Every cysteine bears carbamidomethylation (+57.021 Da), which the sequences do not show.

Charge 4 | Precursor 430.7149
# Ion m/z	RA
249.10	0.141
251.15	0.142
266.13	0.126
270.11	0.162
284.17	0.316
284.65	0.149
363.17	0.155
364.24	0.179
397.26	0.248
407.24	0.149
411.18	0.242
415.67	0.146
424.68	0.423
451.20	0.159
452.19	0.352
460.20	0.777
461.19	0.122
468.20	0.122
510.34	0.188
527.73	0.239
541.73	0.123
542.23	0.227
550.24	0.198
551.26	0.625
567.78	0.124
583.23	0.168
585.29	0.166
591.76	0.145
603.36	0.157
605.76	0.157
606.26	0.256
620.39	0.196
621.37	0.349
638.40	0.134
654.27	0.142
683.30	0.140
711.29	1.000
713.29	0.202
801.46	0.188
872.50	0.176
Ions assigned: 284.17 y2 | 397.26 y3 | 510.34 y4 | 638.40 y5 | 801.46 y6 | 872.50 y7 | 585.29 y9++ | 266.13 b2 | 452.19 b4 | 551.26 b5 | 711.29 b6 | 424.68 b7++ | 460.20 b8++ | 541.73 b9++ | 605.76 b10++ | 621.37 y5-NH3 | 249.10 b2-NH3 | 415.67 b7-H2O++ | 451.20 b8-H2O++ | 683.30 a6 | 251.15 int LH | 364.24 int ILH | 468.20 int VCHA
Candidate: HQADVCHAYQILHK, secure, 99%
Calculated mass: 1718.8311 Da | Intensity explained: 68% | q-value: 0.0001 | Observed mass: 1718.830 Da | Order taken from the database: H1-Q2, A3-D4, H13-K14

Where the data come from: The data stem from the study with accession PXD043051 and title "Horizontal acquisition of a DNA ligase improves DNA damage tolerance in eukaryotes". Organism of origin: Adineta vaga. Sample details: material: whole animal soluble protein extract. Enzymatic digestion was performed using trypsin. MS/MS acquired on timsTOF Pro.